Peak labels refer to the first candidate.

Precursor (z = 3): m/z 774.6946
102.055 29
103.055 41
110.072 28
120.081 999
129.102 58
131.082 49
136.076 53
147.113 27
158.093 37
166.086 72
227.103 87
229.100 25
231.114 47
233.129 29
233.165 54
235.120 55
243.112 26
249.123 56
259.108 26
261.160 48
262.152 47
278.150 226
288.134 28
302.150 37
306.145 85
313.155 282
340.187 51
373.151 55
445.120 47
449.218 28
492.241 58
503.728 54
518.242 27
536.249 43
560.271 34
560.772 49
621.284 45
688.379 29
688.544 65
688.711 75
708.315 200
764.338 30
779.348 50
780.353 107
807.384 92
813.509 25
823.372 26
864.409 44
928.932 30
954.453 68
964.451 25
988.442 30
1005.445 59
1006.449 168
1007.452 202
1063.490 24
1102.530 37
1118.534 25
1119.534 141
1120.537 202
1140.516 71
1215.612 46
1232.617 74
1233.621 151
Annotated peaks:
ion	m/z
imm F	120.08
a2	278.15
y6	708.32
y7	807.38
b2	306.15
y10	1140.52
y8	954.45
y4	492.24
a1	131.08
y2	262.15
y5	621.28
int(PGFFS)	536.25
y1-NH3	158.09
int(FPG)	302.15
imm E	102.06
b2-H2O	288.13
int(FPGF)	449.22
b7-H2O	823.37
Plausible peptides:
- (cam)-TFPGFFSPMLGEFVSETESR (confidence 35%)
Precursor neutral mass: 2321.062 Da

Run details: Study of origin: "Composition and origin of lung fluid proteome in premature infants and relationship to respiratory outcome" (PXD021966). Sampled organism(s): Homo sapiens. Sample conditions: material: blood plasma; clinical group: intubated premature infant with lung injury. The digesting enzyme was trypsin. The mass spectrometer used was Q Exactive, with HCD as the fragmentation method.